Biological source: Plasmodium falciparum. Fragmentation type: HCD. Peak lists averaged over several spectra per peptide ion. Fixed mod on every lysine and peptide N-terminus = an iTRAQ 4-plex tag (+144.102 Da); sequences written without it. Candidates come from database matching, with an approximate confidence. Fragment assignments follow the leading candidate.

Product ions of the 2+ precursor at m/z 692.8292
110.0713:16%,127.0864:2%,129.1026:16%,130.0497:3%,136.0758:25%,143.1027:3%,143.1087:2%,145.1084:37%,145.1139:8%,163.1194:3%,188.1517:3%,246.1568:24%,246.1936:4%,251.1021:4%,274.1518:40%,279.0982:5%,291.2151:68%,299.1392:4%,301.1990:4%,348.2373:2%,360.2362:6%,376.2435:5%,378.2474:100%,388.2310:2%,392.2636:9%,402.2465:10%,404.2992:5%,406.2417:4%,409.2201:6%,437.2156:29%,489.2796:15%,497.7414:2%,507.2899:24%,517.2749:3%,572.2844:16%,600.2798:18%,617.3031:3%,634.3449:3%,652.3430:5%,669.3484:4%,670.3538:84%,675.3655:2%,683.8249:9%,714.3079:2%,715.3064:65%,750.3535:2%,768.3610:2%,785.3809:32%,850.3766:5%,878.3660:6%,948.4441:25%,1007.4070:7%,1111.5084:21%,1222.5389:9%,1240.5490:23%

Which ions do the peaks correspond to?
136.0758: Imm-Y
145.1084: cleaved tag
246.1568: a(1)
251.1021: internal YD-CO
274.1518: b(1)
279.0982: internal YD
291.2151: y(1)
360.2362: y(2)-H2O
378.2474: y(2)
409.2201: a(2)
437.2156: b(2)
489.2796: y(3)-H2O
507.2899: y(3)
572.2844: a(3)
600.2798: b(3)
652.3430: y(4)-H2O
670.3538: y(4)
683.8249: parent-H2O++
715.3064: b(4)
768.3610: y(5)-NH3
785.3809: y(5)
850.3766: a(5)
878.3660: b(5)
948.4441: y(6)
1007.4070: b(6)
1111.5084: y(7)

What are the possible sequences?
EYYDYESK
Assignment confidence: high, 99%

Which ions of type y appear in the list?
y1, y2, y3, y4, y5, y6 and y7.

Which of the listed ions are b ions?
b1, b2, b3, b4, b5 and b6.